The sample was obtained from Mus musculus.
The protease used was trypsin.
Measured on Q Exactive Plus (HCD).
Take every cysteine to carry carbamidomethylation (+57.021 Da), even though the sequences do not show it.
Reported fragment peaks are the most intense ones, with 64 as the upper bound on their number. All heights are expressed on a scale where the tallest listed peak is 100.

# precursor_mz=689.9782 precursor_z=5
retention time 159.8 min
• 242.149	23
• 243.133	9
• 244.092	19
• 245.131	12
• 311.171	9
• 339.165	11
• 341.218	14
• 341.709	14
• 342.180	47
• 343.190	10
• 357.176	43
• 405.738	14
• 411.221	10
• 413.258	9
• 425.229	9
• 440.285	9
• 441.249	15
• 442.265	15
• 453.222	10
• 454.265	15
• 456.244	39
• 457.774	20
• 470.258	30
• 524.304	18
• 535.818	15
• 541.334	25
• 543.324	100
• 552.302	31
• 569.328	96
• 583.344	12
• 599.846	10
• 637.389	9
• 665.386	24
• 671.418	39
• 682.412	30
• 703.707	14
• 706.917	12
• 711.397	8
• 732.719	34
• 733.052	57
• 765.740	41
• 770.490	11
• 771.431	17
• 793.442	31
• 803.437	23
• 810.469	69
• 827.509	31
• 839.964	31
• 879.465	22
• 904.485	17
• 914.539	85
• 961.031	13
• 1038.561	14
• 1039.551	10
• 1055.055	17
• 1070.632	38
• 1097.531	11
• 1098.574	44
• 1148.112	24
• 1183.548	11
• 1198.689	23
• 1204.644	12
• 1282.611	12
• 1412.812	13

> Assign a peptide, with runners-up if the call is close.
VLENILQPMIVSGMLEHETIQGVSGVKPTGLR 0.99

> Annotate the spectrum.
543.324 y5, 671.418 y6, 770.490 y7, 827.509 y8, 914.539 y9, 457.774 y9^2+, 1070.632 y11, 535.818 y11^2+, 1198.689 y12, 599.846 y12^2+, 1412.812 y14, 706.917 y14^2+, 771.431 y15^2+, 839.964 y16^2+, 904.485 y17^2+, 961.031 y18^2+, 1055.055 y20^2+, 703.707 y20^3+, 1098.574 y21^2+, 732.719 y21^3+, 1148.112 y22^2+, 765.740 y22^3+, 1204.644 y23^2+, 803.437 y23^3+, 879.465 y25^3+, 456.244 b4, 569.328 b5, 682.412 b6, 810.469 b7, 1038.561 b9, 552.302 b5-17, 665.386 b6-17, 793.442 b7-17, 541.334 a5, 242.149 internal-LQ, 243.133 internal-LE, 244.092 internal-EN, 245.131 internal-MI, 339.165 internal-LEN-18, 341.218 internal-NIL, 357.176 internal-LEN, 441.249 internal-PMIV, 470.258 internal-LENI, 733.052 y21^3+ M+1

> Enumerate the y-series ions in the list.
y5, y6, y7, y8, y9, y11, y12, y14, y15, y16, y17, y18, y20, y21, y22, y23 and y25.

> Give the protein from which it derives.
Unconventional myosin-Va (Myo5a, Q99104), residues 1614 to 1645.

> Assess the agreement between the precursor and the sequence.
We calculate m/z 689.9767, so the error is +2.1 ppm.

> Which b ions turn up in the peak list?
b4, b5, b6, b7 and b9.